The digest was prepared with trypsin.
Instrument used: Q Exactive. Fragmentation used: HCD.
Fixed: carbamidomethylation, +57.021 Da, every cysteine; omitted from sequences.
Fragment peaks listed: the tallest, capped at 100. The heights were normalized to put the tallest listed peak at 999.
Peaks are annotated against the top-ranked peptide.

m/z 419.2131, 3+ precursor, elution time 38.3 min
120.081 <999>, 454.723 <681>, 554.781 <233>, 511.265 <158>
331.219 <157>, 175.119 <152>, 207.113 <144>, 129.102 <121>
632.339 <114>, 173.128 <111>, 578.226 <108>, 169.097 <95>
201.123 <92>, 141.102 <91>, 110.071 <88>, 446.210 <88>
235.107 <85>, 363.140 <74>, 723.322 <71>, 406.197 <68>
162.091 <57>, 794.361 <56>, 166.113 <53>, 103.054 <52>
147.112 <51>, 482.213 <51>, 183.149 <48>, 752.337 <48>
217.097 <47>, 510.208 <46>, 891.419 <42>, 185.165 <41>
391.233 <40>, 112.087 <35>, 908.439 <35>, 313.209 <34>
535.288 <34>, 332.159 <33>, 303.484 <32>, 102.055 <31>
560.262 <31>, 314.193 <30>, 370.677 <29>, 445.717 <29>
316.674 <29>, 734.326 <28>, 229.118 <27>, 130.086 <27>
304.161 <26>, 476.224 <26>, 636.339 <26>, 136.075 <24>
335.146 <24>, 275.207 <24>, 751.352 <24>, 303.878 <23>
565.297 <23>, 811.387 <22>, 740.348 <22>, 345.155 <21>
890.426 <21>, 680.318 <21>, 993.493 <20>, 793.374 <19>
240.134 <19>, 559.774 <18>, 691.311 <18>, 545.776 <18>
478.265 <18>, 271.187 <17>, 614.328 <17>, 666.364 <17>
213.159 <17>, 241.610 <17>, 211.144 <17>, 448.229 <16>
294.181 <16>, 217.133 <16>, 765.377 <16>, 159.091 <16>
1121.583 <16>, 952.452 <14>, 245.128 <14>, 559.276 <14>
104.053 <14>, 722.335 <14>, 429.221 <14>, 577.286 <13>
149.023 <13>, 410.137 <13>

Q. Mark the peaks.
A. 104.053: immonium M; 112.087: immonium R-NH3; 120.081: immonium F; 136.075: immonium Y; 141.102: int(PA-CO); 166.113: y(2)++; 169.097: int(PA); 173.128: int(SL-CO); 175.119: y(1); 183.149: int(LP-CO); 201.123: int(SL); 207.113: a(2); 211.144: int(LP); 217.097: b(2)-H2O; 235.107: b(2); 303.484: y(7)+++; 313.209: y(2)-H2O; 314.193: y(2)-NH3; 331.219: y(2); 332.159: int(PAY); 370.677: y(5)++; 406.197: y(6)++; 410.137: int(YMD); 429.221: y(3)-NH3; 445.717: y(7)-H2O++; 446.210: y(7)-NH3++; 454.723: y(7)++; 511.265: y(8)++; 545.776: y(9)-H2O++; 554.781: y(9)++; 559.276: y(4)-H2O; 560.262: y(4)-NH3; 577.286: y(4); 578.226: int(PAYMD); 722.335: y(5)-H2O; 723.322: y(5)-NH3; 734.326: int(PAYMDR); 740.348: y(5); 793.374: y(6)-H2O; 794.361: y(6)-NH3; 811.387: y(6); 890.426: y(7)-H2O; 891.419: y(7)-NH3; 908.439: y(7)

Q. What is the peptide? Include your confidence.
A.
- FSLPAYMDRR - almost certain, 99%